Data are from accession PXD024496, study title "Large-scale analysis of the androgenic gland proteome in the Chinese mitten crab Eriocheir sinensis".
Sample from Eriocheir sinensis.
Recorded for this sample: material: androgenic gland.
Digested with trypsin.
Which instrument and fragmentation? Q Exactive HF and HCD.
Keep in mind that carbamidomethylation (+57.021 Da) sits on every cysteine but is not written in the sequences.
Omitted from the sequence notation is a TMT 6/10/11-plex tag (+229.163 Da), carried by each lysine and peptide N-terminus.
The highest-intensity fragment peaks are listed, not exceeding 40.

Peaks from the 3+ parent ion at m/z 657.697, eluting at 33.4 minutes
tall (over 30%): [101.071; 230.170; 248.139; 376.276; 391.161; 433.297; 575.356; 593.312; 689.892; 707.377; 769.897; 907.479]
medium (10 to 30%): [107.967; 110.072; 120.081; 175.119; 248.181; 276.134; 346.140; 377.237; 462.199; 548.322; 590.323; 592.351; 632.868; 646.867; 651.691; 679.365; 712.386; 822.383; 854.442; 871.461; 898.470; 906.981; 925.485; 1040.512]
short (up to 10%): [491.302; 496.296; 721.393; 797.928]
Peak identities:
376.276  y1 +K
433.297  y2 +G
548.322  y3 +N[Deamidated]
679.365  y4 +M
575.356  y6(2+) +KI
632.868  y7(2+) +D
689.892  y8(2+) +N
797.928  y10(2+) +TN[Deamidated]
377.237  b1 +F
593.312  b3 +TN[Deamidated]
822.383  b5 +ND
590.323  b6(2+) +K
646.867  b7(2+) +I
712.386  b8(2+) +M
769.897  b9(2+) +N[Deamidated]
651.691  prec-18(3+)
120.081  immonium F
230.170  tag ion
Call: FTN[Deamidated]NDKIMN[Deamidated]GK
How sure: confident, 98%
Chemical formula: C78[13C]12H146N17[15N]3O26S
Calculated mass: 1970.0751 Da
Share of listed intensity explained: 56%
Cleavages seen: 9 of 10
Protein: Etse (Etse, A0AAU6S4G7)
Residues: 256-266
Measured neutral mass: 1970.069 Da